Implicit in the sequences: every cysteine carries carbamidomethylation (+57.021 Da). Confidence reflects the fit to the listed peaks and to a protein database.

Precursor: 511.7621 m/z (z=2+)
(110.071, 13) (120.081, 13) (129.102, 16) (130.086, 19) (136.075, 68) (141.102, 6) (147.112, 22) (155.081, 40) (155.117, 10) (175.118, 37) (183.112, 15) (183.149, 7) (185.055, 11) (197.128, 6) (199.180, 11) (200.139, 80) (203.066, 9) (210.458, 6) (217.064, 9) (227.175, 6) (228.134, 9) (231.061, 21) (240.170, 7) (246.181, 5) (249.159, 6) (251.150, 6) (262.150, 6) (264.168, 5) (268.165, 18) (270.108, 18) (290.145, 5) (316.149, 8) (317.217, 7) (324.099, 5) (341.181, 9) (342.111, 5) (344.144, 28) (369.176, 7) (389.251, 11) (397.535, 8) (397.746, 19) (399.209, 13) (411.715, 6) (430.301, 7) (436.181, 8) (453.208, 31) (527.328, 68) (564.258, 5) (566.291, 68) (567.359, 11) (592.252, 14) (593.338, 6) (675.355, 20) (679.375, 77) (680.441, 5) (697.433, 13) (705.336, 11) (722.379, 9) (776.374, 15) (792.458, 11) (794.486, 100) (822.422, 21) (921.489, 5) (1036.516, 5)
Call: DDILLYDR (0.99)
Mods: none | Chemical formula: C45H71N11O16 | Theoretical neutral mass: 1021.5080 Da | Share of listed intensity explained: 32% | Bonds covered: 6 of 7
Annotated peaks:
679.375: y5
136.075: immonium Y
566.291: y4
175.118: y1
453.208: y3
344.144: b3
231.061: b2
792.458: y6
203.066: a2
436.181: y3-17
316.149: a3
290.145: y2

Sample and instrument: This sample is of Actinia fragacea origin. Protein cleavage by trypsin. Which instrument? Q Exactive HF.